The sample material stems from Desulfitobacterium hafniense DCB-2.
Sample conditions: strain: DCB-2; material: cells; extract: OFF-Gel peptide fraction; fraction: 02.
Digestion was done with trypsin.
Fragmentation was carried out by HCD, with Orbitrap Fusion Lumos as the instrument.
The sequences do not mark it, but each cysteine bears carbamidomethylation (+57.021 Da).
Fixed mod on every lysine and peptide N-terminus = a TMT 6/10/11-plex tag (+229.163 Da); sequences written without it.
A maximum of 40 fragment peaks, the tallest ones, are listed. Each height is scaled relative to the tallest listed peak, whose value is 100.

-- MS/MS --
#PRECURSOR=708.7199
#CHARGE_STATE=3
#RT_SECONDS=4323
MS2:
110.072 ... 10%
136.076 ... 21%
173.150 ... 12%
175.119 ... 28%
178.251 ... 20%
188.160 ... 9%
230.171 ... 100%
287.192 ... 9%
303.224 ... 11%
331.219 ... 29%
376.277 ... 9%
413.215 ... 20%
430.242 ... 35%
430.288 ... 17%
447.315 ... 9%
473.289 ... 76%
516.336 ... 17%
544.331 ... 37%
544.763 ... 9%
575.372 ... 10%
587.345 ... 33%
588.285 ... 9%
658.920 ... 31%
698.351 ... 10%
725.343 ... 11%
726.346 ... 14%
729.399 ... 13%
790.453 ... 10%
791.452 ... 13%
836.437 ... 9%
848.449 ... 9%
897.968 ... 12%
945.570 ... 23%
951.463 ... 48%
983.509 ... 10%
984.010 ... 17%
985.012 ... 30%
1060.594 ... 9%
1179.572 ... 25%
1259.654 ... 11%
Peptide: TVNYEDLDTGKPGTR
Estimated probability: 0.99
Other candidates: -
PTMs: only the fixed ones
Chemical formula: C86[13C]8H152N22[15N]2O31
Calculated monoisotopic mass: 2123.1264 Da
Protein match: Ethanolamine utilization protein EutQ (Dhaf_4894, B8G0F2)
Position in protein: 118-132
Taxon: Desulfitobacterium hafniense
Stretches of unproven order: Y4-E5, T9-K11, P12-T14
Assignments:
175.119: y1
430.242: y4
945.570: y7
473.289: y7²⁺
1060.594: y8
587.345: y9²⁺
331.219: b1
430.288: b2
544.331: b3
836.437: b5
951.463: b6
1179.572: b8
413.215: y4-NH3
303.224: a1
516.336: a3
136.076: Y immonium
230.171: tag ion